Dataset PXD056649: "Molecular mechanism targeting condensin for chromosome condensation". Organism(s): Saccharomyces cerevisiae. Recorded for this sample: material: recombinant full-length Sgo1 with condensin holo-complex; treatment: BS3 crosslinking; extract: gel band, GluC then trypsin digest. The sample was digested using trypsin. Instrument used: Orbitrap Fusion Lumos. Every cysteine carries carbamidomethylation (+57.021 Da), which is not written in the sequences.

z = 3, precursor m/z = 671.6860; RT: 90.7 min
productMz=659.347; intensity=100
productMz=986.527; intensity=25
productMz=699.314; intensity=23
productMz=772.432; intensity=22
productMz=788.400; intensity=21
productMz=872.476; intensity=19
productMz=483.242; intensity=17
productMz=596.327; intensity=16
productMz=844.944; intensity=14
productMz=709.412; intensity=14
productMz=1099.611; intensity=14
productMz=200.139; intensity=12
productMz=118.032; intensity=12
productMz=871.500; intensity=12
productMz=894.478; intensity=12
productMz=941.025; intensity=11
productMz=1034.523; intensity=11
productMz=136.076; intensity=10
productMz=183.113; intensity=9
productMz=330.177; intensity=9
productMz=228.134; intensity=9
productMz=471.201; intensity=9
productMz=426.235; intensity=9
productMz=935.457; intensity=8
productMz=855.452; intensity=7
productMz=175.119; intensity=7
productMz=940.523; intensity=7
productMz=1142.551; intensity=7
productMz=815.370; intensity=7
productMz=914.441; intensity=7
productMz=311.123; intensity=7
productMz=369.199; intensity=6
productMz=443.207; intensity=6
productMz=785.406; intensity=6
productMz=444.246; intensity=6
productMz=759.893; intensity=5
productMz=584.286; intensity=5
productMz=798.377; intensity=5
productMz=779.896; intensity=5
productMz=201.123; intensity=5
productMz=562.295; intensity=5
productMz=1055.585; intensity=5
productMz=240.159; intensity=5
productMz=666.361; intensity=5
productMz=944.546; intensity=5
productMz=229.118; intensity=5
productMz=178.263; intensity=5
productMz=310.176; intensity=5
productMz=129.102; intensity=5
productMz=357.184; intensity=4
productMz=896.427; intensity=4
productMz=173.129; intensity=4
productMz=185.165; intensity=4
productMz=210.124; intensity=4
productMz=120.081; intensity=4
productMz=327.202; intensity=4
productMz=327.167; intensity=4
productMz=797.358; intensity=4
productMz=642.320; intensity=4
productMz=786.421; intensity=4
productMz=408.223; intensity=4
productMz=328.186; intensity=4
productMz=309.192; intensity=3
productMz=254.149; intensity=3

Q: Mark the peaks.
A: y1 +R at 175.12, y5 at 562.30, y6 +P at 659.35, y6^2+ at 330.18, y7 +L at 772.43, y8 +V at 871.50, y9 +D at 986.53, y10 +I at 1099.61, y15^2+ at 785.41, b2 +VT at 201.12, b5 +ATA at 444.25, b9 at 815.37, b10 +V at 914.44, b12 +ID at 1142.55, y6-NH3 at 642.32, b2-H2O at 183.11, b3-H2O at 254.15, b5-H2O at 426.24, b9-H2O at 797.36, b10-H2O at 896.43, a2 at 173.13, internal ID at 229.12, internal TAPG at 327.17, internal VID at 328.19, internal PGCGV at 471.20, internal PGCGVI at 584.29

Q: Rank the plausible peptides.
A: VTATAPGCGVIDVLPNSVSR
Confidence: confident